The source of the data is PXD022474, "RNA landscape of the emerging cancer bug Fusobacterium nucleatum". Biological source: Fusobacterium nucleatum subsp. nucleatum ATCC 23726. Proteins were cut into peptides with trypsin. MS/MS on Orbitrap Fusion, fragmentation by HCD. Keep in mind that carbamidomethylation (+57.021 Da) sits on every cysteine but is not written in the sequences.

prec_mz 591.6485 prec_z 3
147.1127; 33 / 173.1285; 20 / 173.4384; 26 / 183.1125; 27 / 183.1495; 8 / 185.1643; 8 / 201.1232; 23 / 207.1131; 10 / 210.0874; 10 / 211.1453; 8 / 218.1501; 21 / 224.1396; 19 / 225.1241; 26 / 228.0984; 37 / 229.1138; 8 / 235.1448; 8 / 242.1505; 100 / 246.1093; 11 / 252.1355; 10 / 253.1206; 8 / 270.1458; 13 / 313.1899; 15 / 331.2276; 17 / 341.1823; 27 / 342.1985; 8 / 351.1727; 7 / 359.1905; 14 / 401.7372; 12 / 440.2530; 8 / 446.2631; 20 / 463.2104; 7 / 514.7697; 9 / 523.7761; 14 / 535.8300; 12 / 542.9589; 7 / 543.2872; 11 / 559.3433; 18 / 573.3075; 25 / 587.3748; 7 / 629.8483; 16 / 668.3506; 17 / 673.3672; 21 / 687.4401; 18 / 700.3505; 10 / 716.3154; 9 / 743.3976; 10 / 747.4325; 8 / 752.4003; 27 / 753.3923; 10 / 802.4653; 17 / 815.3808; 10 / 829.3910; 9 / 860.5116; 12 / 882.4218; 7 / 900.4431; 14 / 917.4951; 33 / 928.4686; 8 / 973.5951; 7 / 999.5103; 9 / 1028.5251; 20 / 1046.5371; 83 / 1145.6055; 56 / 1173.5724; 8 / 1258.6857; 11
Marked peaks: {"147.1127": "y1", "218.1501": "y2", "446.2631": "y4", "559.3433": "y5", "687.4401": "y6", "802.4653": "y7", "401.7372": "y7++", "917.4951": "y8", "1046.5371": "y9", "523.7761": "y9++", "1145.6055": "y10", "573.3075": "y10++", "1258.6857": "y11", "629.8483": "y11++", "673.3672": "y12++", "752.4003": "y14++", "270.1458": "b2", "201.1232": "y2-NH3", "1028.5251": "y9-H2O", "514.7697": "y9-H2O++", "743.3976": "y14-H2O++", "252.1355": "b2-H2O", "253.1206": "b2-NH3", "242.1505": "a2", "228.0984": "internal GTS-H2O", "246.1093": "internal GTS", "359.1905": "internal IGTS"}
Candidate: (+42.01)-NIGTSLVEDDKLDLAK 70% / other 30%
Measured neutral mass: 1771.924 Da